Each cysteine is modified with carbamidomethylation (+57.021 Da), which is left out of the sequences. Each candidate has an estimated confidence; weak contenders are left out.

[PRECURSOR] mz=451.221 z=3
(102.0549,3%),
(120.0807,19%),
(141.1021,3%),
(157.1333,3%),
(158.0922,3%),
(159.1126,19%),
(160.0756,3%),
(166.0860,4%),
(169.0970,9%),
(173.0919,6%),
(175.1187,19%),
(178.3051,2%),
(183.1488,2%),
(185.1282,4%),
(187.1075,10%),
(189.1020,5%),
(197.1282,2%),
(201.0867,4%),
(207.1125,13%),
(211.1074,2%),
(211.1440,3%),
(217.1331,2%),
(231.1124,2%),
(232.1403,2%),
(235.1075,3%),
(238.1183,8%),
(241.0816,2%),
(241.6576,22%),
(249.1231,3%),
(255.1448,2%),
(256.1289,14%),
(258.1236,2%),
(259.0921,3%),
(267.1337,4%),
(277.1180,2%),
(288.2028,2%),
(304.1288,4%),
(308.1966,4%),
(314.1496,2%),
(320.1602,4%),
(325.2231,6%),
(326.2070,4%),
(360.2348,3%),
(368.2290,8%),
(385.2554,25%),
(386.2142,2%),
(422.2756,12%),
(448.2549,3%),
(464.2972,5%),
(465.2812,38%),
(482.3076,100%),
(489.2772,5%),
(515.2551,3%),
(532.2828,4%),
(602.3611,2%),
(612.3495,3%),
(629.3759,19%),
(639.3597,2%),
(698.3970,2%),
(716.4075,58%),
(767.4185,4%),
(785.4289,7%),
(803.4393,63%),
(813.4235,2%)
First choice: unidentified
Precursor neutral mass: 1350.641 Da

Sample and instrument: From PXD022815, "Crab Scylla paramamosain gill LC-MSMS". This one is from Scylla paramamosain. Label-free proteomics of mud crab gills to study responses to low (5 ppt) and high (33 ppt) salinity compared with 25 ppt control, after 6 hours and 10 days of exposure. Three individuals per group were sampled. The protease used was trypsin. Fragmentation by HCD; spectra measured on Orbitrap Fusion Lumos.